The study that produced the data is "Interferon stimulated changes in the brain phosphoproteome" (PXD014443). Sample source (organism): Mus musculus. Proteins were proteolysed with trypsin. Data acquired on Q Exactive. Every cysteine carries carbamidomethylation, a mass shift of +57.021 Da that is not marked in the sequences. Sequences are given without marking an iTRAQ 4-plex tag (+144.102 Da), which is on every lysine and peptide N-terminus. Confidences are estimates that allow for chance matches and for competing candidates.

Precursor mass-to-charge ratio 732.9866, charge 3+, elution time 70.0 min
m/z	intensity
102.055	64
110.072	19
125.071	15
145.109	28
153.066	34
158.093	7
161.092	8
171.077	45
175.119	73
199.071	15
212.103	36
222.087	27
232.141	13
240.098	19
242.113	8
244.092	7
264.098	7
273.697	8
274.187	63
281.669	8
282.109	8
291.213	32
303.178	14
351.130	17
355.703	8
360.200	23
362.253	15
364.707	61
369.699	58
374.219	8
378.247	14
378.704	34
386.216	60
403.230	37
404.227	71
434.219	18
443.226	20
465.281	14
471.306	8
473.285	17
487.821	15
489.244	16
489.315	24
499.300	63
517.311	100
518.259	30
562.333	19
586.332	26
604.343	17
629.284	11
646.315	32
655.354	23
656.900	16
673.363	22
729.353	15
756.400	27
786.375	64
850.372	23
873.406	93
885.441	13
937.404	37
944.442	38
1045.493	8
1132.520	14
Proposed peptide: SATLSS[Phospho]TESTASGM[Oxidation]QDEVR
Chance of being right: 0.55
Could also be: SATLSST[Phospho]ESTASGM[Oxidation]QDEVR, probability 0.25; SATLSSTES[Phospho]TASGM[Oxidation]QDEVR, probability 0.10
From protein: A-kinase anchor protein 12 (Akap12, Q9WTQ5)
Ion assignments, assuming the first:
102.055	64	Imm-E
110.072	19	unassigned
125.071	15	unassigned
145.109	28	intact tag
153.066	34	unassigned
158.093	7	y1-17
161.092	8	unassigned
171.077	45	unassigned
175.119	73	y1
199.071	15	unassigned
212.103	36	unassigned
222.087	27	unassigned
232.141	13	b1
240.098	19	unassigned
242.113	8	unassigned
244.092	7	unassigned
264.098	7	unassigned
273.697	8	unassigned
274.187	63	y2
281.669	8	unassigned
282.109	8	unassigned
291.213	32	unassigned
303.178	14	b2
351.130	17	unassigned
355.703	8	unassigned
360.200	23	unassigned
362.253	15	unassigned
364.707	61	unassigned
369.699	58	unassigned
374.219	8	unassigned
378.247	14	unassigned
378.704	34	unassigned
386.216	60	b3-18
403.230	37	y3
404.227	71	b3
434.219	18	unassigned
443.226	20	unassigned
465.281	14	unassigned
471.306	8	unassigned
473.285	17	unassigned
487.821	15	unassigned
489.244	16	unassigned
489.315	24	a4
499.300	63	b4-18
517.311	100	b4
518.259	30	y4
562.333	19	unassigned
586.332	26	b5-18
604.343	17	b5
629.284	11	y5-17
646.315	32	y5
655.354	23	unassigned
656.900	16	unassigned
673.363	22	b6-98
729.353	15	y6-64
756.400	27	unassigned
786.375	64	y7-64
850.372	23	y7
873.406	93	y8-64
885.441	13	unassigned
937.404	37	y8
944.442	38	y9-64
1045.493	8	y10-64
1132.520	14	y11-64